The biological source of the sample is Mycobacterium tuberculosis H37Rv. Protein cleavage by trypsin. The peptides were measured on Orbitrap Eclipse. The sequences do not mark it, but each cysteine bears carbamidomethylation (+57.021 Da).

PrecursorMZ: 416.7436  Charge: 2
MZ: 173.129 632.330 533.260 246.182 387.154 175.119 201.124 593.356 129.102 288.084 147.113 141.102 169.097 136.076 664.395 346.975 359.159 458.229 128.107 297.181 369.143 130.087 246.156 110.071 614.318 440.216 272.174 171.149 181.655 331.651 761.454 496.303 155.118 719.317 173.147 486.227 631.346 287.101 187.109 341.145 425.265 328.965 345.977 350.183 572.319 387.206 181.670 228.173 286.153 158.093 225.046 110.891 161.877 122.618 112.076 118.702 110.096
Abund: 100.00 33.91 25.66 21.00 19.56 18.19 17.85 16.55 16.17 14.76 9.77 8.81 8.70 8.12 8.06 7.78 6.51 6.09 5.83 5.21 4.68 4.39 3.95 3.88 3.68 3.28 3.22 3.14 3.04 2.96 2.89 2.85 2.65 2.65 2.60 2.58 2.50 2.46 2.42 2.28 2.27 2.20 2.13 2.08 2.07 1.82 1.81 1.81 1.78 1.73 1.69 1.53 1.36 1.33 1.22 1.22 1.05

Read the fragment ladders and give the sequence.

The neutral mass is 831.473 Da for the 2+ precursor at m/z 416.7436.

y ions: C-terminus first, starting mass water plus a proton (19.018):
y1 175.119: +156.101 = R
y3 425.265: +250.146 = a gap that may be H + L/I (this step gives no order)
y4 496.303: +71.038 = A
y5 593.356: +97.053 = P
y6 664.395: +71.039 = A
y7 761.454: +97.059 = P
From the final y ion to the whole peptide (MH+): 71.03 = A

Putting the steps together: APAPA[250.146 Da]R. This is not a full sequence.

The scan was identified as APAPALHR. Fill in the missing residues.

250.146 Da is LH, whose residues add up to 250.143.
The peptide's calculated mass is 831.472 Da.

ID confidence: very high
Marked peaks: 175.119 = y1, 425.265 = y3, 496.303 = y4, 593.356 = y5, 297.181 = y5++, 664.395 = y6, 761.454 = y7, 169.097 = b2, 158.093 = y1-NH3, 141.102 = a2, 110.071 = imm H